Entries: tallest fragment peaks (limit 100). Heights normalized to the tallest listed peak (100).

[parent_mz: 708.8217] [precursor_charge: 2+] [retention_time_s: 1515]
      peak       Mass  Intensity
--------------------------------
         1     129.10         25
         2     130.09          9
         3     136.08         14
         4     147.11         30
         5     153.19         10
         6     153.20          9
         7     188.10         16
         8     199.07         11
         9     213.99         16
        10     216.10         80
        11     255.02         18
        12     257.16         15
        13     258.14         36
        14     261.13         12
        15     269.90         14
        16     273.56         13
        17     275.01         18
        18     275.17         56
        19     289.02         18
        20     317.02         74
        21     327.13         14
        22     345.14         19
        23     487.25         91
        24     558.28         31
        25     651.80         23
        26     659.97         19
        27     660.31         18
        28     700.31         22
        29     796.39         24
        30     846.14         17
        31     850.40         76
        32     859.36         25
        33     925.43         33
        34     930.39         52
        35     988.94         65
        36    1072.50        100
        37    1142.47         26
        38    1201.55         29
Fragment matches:
y1	147.11
y2	275.17
y4	487.25
y5	558.28
y7	796.39
y8	925.43
y9	1072.50
y10	1201.55
y11^2	651.80
b2	216.10
b3	345.14
b7	859.36
b8	930.39
b10	1142.47
y1-H2O	129.10
y1-NH3	130.09
y2-H2O	257.16
y2-NH3	258.14
b2-NH3	199.07
b3-H2O	327.13
a2	188.10
precursor-NH3^2	700.31
Proposed sequence: NTEFETHAPDQK
Assignment confidence: very high
Chemical formula: C60H89N17O23 | Intensity explained: 65% | Residues the ladder does not order: T6-H7, P9-D10

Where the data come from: This sample is of Homo sapiens origin. The method of fragmentation was HCD.